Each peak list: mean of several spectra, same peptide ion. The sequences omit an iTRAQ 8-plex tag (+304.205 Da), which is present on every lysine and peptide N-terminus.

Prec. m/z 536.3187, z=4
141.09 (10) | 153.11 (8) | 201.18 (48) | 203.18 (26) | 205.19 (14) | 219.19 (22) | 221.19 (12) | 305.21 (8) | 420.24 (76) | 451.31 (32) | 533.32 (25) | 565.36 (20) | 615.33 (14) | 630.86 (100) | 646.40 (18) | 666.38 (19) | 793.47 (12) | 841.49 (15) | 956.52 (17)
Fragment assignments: 305.21 = tag ion | 420.24 = b_1 | 451.31 = y_1 | 533.32 = b_2 | 565.36 = y_2 | 630.86 = b_8²⁺ | 646.40 = b_3 | 666.38 = b_9²⁺ | 793.47 = b_4
Possible identities:
1. DLLFVRPDAVFNK: 99%
Share of listed intensity explained: 62%; Backbone bonds with an ion: 8 of 12

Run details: Taxonomy: Arabidopsis thaliana. Fragmentation by HCD.